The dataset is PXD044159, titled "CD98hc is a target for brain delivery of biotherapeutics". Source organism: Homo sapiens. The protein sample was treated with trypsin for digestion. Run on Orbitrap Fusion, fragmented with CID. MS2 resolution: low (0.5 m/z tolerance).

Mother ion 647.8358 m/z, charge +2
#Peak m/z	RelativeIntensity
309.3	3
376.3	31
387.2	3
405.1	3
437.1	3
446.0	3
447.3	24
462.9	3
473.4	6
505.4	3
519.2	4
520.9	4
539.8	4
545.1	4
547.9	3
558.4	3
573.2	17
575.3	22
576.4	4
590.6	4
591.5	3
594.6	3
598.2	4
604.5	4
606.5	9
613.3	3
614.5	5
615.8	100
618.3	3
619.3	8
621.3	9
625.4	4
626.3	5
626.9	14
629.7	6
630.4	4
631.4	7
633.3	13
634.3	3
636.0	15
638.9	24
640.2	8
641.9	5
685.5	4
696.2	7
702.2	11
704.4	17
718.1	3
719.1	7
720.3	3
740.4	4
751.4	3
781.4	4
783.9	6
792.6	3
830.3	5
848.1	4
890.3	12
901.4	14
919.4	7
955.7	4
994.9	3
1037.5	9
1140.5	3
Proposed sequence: EQFWEQAK[+229.1629] (almost certain)
PTMs: a TMT 6/10/11-plex tag on K8
Molecular formula: C57[13C]4H88N13[15N]O17
Error: +1.1 ppm
Explained intensity: 38%
Cleavages seen: 6 of 7
Stretches of unproven order: E1-Q2
Ion assignments:
  376.3 y1 +K[+229.1629]
  447.3 y2 +A
  575.3 y3 +Q
  704.4 y4 +E
  890.3 y5 +W
  1037.5 y6 +F
  405.1 b3 +EQF
  919.4 b7
  558.4 y3-NH3
  387.2 b3-H2O
  573.2 b4-H2O
  702.2 b5-H2O
  830.3 b6-H2O
  901.4 b7-H2O
  638.9 precursor-H2O++
  576.4 y3 M+1